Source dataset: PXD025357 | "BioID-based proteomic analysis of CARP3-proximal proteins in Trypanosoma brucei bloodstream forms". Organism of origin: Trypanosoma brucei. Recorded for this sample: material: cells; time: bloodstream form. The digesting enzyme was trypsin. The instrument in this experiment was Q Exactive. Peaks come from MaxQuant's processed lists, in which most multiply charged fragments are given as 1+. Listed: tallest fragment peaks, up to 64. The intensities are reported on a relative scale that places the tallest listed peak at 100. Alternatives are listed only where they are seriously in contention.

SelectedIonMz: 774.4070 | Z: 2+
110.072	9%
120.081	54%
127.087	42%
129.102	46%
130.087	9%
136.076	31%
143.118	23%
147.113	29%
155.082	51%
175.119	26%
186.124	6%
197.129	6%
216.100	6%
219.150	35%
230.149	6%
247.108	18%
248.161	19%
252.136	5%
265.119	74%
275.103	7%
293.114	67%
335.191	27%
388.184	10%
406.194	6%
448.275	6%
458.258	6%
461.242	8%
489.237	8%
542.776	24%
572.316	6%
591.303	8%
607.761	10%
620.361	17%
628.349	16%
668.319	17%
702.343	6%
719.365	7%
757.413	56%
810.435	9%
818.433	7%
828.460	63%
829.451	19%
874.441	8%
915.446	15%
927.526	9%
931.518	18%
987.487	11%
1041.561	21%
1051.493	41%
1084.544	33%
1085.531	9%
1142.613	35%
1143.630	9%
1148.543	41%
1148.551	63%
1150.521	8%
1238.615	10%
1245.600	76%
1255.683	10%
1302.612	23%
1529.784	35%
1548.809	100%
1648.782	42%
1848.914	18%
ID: EYLTNVAHTALSTK (prob. 99%)
Modifications: none | Share of listed intensity explained: 39% | Precursor neutral mass: 1546.799 Da | Residues whose order the peaks leave open: E1-Y2, T9-A10
Peak assignments:
imm(H)	110.072
y1-18	129.102
y1-17	130.087
imm(Y)	136.076
y1	147.113
y2-18	230.149
y2	248.161
a2	265.119
b2-18	275.103
b2	293.114
y3	335.191
b3-18	388.184
b3	406.194
y4	448.275
b4-18	489.237
y6	620.361
y12^2+	628.349
b6-18	702.343
y7	757.413
y8-18	810.435
y8	828.460
y9	927.526
y10	1041.561
y11	1142.613
y12	1255.683